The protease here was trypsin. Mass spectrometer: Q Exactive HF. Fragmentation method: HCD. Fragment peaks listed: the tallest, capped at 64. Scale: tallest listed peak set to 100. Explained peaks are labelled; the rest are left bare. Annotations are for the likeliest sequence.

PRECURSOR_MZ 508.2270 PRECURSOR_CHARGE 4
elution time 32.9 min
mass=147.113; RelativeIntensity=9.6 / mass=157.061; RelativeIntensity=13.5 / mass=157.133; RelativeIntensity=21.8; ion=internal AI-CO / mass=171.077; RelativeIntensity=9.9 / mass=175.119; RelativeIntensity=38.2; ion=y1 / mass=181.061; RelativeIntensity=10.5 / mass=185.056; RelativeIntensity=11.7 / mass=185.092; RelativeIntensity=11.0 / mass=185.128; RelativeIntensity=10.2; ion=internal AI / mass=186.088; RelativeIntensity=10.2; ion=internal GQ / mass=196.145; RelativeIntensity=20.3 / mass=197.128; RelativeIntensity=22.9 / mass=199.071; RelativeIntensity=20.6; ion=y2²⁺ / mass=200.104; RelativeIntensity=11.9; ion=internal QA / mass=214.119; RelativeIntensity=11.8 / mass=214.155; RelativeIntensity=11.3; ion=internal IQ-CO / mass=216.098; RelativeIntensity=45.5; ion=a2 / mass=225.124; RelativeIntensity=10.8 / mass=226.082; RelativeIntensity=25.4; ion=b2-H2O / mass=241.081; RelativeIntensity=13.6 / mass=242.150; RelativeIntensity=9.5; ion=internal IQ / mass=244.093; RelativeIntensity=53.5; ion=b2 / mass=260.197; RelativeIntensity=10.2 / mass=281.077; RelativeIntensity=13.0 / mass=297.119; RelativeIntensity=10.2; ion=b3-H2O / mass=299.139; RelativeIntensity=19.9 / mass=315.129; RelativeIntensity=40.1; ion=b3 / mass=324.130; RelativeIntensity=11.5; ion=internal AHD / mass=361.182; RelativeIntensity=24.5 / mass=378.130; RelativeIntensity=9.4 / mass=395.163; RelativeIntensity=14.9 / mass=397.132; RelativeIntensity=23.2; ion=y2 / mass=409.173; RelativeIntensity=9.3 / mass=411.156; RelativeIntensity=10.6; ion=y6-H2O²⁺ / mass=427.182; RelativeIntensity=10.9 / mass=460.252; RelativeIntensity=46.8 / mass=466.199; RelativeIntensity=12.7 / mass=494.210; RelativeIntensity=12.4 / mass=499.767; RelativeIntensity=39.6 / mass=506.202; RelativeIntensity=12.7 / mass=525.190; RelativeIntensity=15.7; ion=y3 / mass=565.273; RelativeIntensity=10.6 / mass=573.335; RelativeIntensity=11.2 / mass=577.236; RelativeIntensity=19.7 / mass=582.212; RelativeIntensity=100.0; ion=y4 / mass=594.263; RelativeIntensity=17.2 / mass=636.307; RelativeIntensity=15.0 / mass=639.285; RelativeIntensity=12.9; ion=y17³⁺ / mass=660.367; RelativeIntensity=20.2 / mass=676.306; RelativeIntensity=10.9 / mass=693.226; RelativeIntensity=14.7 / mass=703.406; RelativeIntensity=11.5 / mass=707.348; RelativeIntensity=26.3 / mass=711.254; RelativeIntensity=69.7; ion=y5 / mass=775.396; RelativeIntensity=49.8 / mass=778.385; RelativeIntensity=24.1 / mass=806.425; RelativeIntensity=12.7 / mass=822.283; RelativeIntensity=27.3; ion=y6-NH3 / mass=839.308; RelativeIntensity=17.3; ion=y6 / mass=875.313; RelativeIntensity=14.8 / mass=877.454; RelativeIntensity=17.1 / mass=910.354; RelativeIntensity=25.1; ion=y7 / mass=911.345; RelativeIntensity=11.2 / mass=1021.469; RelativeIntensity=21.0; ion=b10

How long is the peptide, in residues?
18 residues long.

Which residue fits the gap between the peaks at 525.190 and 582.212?
Spacing 57.022 -> glycine (G), residue mass 57.021.

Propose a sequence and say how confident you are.
#1 NEAIQAAHDAVAQEGQC[+119.0041]R | 90%

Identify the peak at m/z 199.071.
The ion at m/z 199.071 is y2²⁺, corresponding to the last 2 residues (CR), charge 2+.

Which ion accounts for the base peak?
m/z 582.212 is identified as y4, representing the last 4 residues (GQCR), charge 1+.

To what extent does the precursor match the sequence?
Referenced to the computed m/z of 508.2258, the error is +2.3 ppm.